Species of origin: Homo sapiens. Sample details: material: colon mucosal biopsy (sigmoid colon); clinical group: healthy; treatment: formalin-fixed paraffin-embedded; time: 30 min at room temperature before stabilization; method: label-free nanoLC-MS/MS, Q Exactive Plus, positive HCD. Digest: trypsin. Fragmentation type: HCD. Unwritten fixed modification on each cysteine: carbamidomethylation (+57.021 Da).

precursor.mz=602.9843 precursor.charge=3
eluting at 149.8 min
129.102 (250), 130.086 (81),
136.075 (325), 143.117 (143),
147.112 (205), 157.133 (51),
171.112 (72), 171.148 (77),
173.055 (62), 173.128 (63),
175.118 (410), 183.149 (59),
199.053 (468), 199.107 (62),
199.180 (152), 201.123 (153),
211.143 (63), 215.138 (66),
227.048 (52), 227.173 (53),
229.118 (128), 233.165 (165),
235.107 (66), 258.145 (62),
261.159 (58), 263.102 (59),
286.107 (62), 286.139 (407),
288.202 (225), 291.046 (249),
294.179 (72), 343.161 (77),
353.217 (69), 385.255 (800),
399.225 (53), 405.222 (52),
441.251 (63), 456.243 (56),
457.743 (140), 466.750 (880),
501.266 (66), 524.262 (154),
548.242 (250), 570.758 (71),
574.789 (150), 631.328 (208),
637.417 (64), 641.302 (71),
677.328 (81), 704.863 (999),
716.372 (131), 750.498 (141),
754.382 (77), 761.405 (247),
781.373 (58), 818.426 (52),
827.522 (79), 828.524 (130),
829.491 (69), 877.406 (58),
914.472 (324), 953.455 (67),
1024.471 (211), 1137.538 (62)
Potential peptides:
#1 GDLLFLTN(deam)FREDPIR (99%)
Formula: C82H127N21O25; Calculated monoisotopic mass: 1805.9312 Da; Precursor mass error: -0.1 ppm; Explained intensity: 58%; Cleavages seen: 10 of 14; Protein match: Signal peptidase complex catalytic subunit SEC11C (SEC11C, Q9BY50); Location: 76-90; Residues whose order the peaks leave open: G1-D2, F9-D12
Ions assigned: 173.055: b2, 175.118: y1, 183.149: PI-CO internal, 199.180: LL-CO internal, 201.123: DL-CO internal, 211.143: PI internal, 215.138: LT internal, 227.173: LL internal, 229.118: DL internal, 233.165: LF-CO internal, 235.107: N(deam)F-CO internal, 258.145: a3, 261.159: LF internal, 263.102: N(deam)F internal, 286.139: b3, 288.202: y2, 385.255: y3, 399.225: b4, 457.743: y7-H2O++, 466.750: y7++, 524.262: y8++, 548.242: N(deam)FRE internal, 574.789: y9++, 631.328: y10++, 704.863: y11++, 761.405: y12++